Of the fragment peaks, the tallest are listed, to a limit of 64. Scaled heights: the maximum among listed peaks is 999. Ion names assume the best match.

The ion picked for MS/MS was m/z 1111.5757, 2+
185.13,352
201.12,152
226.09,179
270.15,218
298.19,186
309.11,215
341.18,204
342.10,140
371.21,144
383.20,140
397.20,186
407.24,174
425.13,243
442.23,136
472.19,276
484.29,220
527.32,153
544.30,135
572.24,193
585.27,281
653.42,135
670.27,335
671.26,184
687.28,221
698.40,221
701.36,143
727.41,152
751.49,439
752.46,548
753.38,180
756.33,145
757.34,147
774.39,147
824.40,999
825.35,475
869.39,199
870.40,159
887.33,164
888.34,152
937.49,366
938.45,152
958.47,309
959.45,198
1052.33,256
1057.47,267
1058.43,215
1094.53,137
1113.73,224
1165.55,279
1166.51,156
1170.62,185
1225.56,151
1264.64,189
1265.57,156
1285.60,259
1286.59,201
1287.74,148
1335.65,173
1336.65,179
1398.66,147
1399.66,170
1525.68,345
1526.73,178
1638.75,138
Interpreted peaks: 383.20: y3 +LDK[+8.0142], 484.29: y4 +T, 670.27: y6 +AD, 727.41: y7 +G, 824.40: y8 +P, 937.49: y9 +I, 1165.55: y11 +ID, 1264.64: y12 +V, 1335.65: y13 +A, 425.13: b4, 572.24: b5 +F, 687.28: b6 +D, 774.39: b7 +S, 887.33: b8 +L, 958.47: b9 +A, 1057.47: b10 +V, 1170.62: b11 +I, 1285.60: b12 +D, 1398.66: b13 +I, 407.24: b4-H2O, 756.33: b7-H2O, 869.39: b8-H2O, 397.20: a4, 544.30: a5, 270.15: y2 or b3-H2O, 671.26: y6 M+1, 825.35: y8 M+1, 938.45: y9 M+1, 959.45: b9 M+1, 1058.43: b10 M+1, 1166.51: y11 M+1, 1265.57: y12 M+1, 1286.59: b12 M+1, 1336.65: y13 M+1
Match: SVTHFDSLAVIDIPGADTLDK[+8.0142] (99%)
Theoretical neutral mass: 2221.1358 Da
Error: +0.5 ppm
Matched intensity: 56%
Bond coverage: 14 of 20
From protein: Long-chain-fatty-acid--CoA ligase 4 (ACSL4, O60488)
Location: 61-81

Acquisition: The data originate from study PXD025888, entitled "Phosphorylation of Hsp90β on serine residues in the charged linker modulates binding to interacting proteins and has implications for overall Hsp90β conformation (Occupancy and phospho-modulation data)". This one is from Homo sapiens. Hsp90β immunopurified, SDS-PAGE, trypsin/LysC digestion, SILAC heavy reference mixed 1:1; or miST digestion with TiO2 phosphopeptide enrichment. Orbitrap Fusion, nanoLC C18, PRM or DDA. Acquisition instrument: Orbitrap Fusion. Low-resolution MS/MS; allow 0.5 m/z on fragment masses.